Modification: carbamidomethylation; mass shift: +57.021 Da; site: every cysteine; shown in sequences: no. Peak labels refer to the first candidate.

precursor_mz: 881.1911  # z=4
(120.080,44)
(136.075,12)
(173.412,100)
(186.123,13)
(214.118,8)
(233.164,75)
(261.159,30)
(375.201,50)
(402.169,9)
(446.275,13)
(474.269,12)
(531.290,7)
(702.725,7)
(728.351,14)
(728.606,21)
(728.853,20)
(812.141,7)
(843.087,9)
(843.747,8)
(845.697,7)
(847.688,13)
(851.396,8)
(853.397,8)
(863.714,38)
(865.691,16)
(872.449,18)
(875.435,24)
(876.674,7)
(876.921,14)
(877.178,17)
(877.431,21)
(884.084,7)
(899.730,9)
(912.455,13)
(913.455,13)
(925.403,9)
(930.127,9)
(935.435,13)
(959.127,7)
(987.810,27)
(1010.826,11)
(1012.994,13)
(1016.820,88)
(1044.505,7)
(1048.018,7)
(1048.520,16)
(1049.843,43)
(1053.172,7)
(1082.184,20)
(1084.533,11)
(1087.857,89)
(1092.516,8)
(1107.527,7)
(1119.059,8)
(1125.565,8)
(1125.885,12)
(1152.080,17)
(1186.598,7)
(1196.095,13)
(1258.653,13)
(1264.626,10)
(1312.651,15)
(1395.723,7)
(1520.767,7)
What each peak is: [(531.290, "y4"), (935.435, "y8"), (1048.520, "y9"), (1258.653, "y11"), (1395.723, "y12"), (1152.080, "y21(2+)"), (843.087, "y23(3+)"), (1312.651, "y24(2+)"), (875.435, "y24(3+)"), (987.810, "y27(3+)"), (1016.820, "y28(3+)"), (1049.843, "y29(3+)"), (1087.857, "y30(3+)"), (1125.565, "y31(3+)"), (261.159, "b2"), (375.201, "b3"), (474.269, "b4"), (1186.598, "y22-H2O(2+)"), (233.164, "a2"), (446.275, "a4"), (876.674, "parent-H2O(4+)"), (876.921, "parent-NH3(4+)"), (186.123, "internal NV-CO"), (214.118, "internal NV"), (120.080, "immonium F"), (136.075, "immonium Y"), (877.178, "parent-NH3(4+) 13C"), (877.431, "parent-NH3(4+) 13C2")]
Candidate sequences:
1. FLNVSSSYPHSGGSELVLHDHPIISTTDNLER (prob. 0.90)
Error: +3.7 ppm
Backbone bonds with an ion: 13 of 31
Source protein: T-box brain protein 1 (TBR1, Q16650)
Position in protein: 17-48
Organism: Homo sapiens

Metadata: The sample was taken from Homo sapiens. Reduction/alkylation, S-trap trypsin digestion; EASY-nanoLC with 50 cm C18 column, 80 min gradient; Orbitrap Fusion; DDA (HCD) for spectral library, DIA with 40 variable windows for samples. The digesting enzyme was trypsin. Precursors were fragmented using HCD; instrument: Orbitrap Fusion.